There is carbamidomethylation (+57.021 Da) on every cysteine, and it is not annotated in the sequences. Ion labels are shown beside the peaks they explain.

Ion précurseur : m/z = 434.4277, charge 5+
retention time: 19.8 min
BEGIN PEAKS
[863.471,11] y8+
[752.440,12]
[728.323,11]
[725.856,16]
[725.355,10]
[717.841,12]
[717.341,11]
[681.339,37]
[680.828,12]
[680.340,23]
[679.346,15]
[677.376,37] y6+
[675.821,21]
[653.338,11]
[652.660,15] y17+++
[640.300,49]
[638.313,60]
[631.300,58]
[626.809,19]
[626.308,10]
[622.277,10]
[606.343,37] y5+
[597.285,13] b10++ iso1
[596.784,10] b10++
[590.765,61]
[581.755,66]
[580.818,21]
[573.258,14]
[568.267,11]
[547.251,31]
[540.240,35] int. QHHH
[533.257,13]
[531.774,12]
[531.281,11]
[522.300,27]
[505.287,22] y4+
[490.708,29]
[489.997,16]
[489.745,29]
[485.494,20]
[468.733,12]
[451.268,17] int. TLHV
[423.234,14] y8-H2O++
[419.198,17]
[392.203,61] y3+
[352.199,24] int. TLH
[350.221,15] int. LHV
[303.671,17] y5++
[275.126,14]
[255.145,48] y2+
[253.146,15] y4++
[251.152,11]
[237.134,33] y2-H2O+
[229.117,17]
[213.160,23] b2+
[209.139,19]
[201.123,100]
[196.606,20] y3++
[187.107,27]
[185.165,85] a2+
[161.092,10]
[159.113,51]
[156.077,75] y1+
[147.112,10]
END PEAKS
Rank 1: IVSTQHHHHDLSVATLHVH
Conf.: 99%
Alternative assignments: none in contention
Formula: C95H146N32O27 | Calculated monoisotopic mass: 2167.1035 Da | Intensity explained: 38% | Species: Escherichia coli | Precursor neutral mass: 2167.102 Da | Order not fixed by the main ion series: I1-V2, S3-D10, S12-V13

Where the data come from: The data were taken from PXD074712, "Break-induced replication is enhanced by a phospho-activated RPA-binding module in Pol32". The study covers Escherichia coli and Saccharomyces cerevisiae. Experimental condition: material: recombinant Trx-Pol32 RBM (aa 248-264) fusion protein expressed in E. coli; treatment: in vitro kinase reaction with TAP-tagged Rim11. The peptides come from proteins digested with trypsin. Measured on Orbitrap Exploris 480 (HCD).